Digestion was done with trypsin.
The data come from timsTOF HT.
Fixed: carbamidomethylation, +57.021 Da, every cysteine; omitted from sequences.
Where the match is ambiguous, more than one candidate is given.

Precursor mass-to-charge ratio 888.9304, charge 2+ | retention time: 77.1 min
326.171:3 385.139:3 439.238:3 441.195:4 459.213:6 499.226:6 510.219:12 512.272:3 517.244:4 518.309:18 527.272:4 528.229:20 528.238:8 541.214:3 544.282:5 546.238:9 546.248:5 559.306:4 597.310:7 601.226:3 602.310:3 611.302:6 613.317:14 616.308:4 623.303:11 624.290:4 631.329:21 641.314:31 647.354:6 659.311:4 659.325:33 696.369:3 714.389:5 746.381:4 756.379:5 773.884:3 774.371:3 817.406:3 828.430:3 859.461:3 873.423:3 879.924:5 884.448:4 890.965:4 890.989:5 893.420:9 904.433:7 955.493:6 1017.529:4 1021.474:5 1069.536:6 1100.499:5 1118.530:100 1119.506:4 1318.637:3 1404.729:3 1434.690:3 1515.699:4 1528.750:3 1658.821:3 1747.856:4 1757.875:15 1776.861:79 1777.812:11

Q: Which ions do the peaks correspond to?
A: 1118.530 [y9], 1776.861 [p], 659.325 [b6], 641.314 [b6-H2O], 631.329 [a6], 528.229 [b5-H2O], 518.309 [y4], 546.238 [b5], 893.420 [y7], 459.213 [b4], 647.354 [y5], 1021.474 [y8], 756.379 [b7], 1100.499 [y9-H2O], 879.924 [p-H2O^2], 616.308 [y10^2], 441.195 [b4-H2O], 884.448 [b8], 601.226 [int PQDME], 773.884 [y13^2], 1528.750 [y13-H2O], 1318.637 [y11], 326.171 [b3-H2O]

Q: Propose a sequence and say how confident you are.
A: ETLDSLPQDMEPVFR (0.99)

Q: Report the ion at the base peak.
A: The ion at m/z 1118.530 is y9, corresponding to the last 9 residues (PQDMEPVFR), charge 1+.